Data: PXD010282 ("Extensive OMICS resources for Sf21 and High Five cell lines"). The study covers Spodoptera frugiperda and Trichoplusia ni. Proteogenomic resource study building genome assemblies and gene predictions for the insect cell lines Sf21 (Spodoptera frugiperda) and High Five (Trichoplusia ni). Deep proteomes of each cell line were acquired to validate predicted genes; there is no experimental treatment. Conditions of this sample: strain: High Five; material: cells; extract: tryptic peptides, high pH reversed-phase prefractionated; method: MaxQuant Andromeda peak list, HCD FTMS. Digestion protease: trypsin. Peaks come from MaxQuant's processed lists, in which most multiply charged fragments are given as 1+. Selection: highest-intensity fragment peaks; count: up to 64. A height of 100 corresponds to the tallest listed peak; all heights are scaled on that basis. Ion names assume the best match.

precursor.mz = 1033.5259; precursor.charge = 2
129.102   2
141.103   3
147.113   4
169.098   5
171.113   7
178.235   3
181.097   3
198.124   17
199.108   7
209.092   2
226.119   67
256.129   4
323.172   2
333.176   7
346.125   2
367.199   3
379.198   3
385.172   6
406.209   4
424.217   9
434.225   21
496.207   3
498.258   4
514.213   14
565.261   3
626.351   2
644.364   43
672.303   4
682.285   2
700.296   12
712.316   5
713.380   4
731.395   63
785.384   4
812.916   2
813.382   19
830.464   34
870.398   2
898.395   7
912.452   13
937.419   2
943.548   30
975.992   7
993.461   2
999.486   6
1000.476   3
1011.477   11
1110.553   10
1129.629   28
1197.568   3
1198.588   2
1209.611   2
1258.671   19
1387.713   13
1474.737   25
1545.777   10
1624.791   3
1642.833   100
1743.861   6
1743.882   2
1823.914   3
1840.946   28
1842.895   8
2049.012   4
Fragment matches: y(1)-H2O at 129.102, int. PA-CO at 141.103, y(1) at 147.113, int. PA at 169.098, int. PT-CO at 171.113, int. PT-H2O at 181.097, a(2) at 198.124, int. PT at 199.108, b(2)-NH3 at 209.092, b(2) at 226.119, int. PAS at 256.129, b(3) at 323.172, y(3) at 333.176, int. SEE at 346.125, int. PTPA at 367.199, int. PASE at 385.172, b(4)-H2O at 406.209, b(4) at 424.217, y(4) at 434.225, int. PITGE at 498.258, int. PASEE at 514.213, y(6)-H2O at 626.351, y(6) at 644.364, int. PASEEW at 700.296, y(7)-H2O at 713.380, y(7) at 731.395, y(15)-H2O++ at 812.916, y(8) at 830.464, y(17)-NH3++ at 912.452, b(9) at 937.419, y(9) at 943.548, y(18)-H2O++ at 975.992, y(10) at 1129.629, y(11) at 1258.671, y(12) at 1387.713, y(13) at 1474.737, y(14) at 1545.777, y(15) at 1642.833, y(16) at 1743.882, y(17)-NH3 at 1823.914, y(17) at 1840.946
Candidate: PQPTPASEEWLVSPITGEK
How sure: almost certain
Molecular formula: C93H144N22O31 | Mass error: +0.2 ppm | Bonds covered: 15 of 18 | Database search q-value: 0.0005 | Observed mass: 2065.037 Da | Order not shown by the fragments: P1-Q2, P14-I15, G17-E18